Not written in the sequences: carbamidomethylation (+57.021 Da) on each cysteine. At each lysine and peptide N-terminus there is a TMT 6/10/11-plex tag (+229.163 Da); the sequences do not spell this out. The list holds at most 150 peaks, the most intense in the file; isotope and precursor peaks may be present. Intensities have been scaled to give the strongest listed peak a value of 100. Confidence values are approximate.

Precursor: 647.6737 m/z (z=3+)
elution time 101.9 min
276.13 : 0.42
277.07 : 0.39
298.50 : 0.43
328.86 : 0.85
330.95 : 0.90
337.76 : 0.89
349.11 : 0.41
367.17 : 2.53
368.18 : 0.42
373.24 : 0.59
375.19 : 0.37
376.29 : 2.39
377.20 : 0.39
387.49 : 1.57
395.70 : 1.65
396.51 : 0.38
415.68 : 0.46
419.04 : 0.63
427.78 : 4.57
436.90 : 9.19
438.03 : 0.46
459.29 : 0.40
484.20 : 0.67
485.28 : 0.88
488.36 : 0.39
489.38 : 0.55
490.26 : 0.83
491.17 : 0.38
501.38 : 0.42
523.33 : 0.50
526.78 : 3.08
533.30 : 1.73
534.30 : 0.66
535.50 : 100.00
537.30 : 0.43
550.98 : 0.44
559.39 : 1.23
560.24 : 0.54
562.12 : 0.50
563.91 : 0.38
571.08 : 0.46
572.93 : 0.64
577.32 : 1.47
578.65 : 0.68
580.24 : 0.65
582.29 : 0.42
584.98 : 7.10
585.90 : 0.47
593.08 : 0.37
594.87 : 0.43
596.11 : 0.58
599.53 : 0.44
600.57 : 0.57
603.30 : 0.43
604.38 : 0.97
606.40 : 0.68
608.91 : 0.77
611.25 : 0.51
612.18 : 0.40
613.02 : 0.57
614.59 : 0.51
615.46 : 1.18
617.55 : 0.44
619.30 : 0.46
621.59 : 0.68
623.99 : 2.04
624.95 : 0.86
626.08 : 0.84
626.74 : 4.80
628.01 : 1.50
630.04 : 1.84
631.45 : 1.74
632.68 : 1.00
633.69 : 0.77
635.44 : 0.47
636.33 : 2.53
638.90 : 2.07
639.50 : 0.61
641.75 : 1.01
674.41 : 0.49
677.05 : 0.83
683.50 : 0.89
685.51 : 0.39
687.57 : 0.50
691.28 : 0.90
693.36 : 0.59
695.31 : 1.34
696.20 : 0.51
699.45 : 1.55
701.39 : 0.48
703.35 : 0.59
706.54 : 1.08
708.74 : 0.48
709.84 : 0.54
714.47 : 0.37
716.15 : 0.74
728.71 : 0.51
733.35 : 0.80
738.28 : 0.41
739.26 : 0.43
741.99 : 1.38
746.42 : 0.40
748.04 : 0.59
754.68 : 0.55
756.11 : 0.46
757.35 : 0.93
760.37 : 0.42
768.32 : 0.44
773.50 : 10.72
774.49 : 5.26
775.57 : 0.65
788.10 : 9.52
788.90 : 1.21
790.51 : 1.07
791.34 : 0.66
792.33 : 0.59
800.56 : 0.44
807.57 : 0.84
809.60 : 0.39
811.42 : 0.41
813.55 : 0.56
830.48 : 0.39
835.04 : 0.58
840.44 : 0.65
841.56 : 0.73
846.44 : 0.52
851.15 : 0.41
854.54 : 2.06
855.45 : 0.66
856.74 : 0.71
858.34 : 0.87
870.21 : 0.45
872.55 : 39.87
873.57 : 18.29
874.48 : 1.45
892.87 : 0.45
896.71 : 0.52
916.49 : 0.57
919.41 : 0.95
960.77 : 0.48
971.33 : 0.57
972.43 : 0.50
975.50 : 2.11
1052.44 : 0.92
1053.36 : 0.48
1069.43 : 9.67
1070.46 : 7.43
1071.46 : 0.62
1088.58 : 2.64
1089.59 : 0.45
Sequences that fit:
#1 FLSPVVPNYDNVHPN | 90%
Mods: only the fixed ones; Calculated mass: 1939.9995 Da; Bond coverage: 4 of 14; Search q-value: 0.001; Protein's organism: Homo sapiens; Residues the ladder does not order: F1-V5, P7-Y9, D10-V12, H13-N15
Assignments: 367.17: y3 | 368.18: y3 13C | 436.90: b6^2+ | 535.50: y9^2+ | 584.98: y10^2+ | 623.99: b9^2+ | 773.50: b5 | 774.49: b5 13C | 788.10: b12^2+ | 854.54: b6-18 | 855.45: b6-18 13C | 872.55: b6 | 873.57: b6 13C | 1069.43: y9 | 1070.46: y9 13C

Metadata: Origin (species): Homo sapiens. Sample conditions: fraction: 18. Protease: trypsin. The mass spectrometer used was Orbitrap Fusion Lumos, with CID as the fragmentation method. Fragment tolerance: 0.5 m/z.